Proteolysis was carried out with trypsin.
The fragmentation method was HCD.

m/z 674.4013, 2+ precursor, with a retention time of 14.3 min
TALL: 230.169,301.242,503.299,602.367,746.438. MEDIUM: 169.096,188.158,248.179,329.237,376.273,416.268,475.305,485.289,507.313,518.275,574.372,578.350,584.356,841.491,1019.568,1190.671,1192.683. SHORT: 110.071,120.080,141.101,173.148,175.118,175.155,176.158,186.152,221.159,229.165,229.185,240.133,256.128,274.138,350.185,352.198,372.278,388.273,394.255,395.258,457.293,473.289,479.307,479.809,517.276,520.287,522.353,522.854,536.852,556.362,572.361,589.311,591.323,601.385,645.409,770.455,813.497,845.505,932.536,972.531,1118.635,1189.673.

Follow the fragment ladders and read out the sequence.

The precursor, m/z 674.4013 with charge state 2+, has neutral mass 1346.788 Da.

y series, read from the C-terminus, beginning at water plus a proton (19.018):
y1 376.273: +357.255 = K(+229.16)
y2 507.313: +131.040 = M
y3 578.350: +71.037 = A
y5 746.438: +168.088 = a gap consistent with A + P
y6 845.505: +99.067 = V
y7 932.536: +87.031 = S
y8 1019.568: +87.032 = S
Final y -> MH+: 328.23 = V with the terminal +229.16

b series, read from the N-terminus, beginning at a proton (1.007):
b1 329.237: +328.230 = V with the terminal +229.16
b2 416.268: +87.031 = S
b3 503.299: +87.031 = S
b4 602.367: +99.068 = V
b6 770.455: +168.088 = a gap consistent with A + P
b7 841.491: +71.036 = A
b8 972.531: +131.040 = M
How far from the last b ion to MH+ minus water? 357.25 = K(+229.16)

Partial sequence: (+229.16)-VSSV<168.088>AMK(+229.16).

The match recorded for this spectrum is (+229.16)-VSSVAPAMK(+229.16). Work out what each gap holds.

168.088 Da is AP, whose residues add up to 168.090.
Calculated mass 1346.800 Da; observed 1346.788 Da.

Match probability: 98%
Fragment ions:
141.101,int AP-CO
169.096,int AP
230.169,whole tag
240.133,int APA
256.128,int SSV-H2O
274.138,int SSV
301.242,a1
329.237,b1
376.273,y1
388.273,a2
416.268,b2
475.305,a3
485.289,b3-H2O
503.299,b3
507.313,y2
574.372,a4
578.350,y3
584.356,b4-H2O
602.367,b4
746.438,y5
770.455,b6
813.497,a7
841.491,b7
845.505,y6
932.536,y7
972.531,b8
1019.568,y8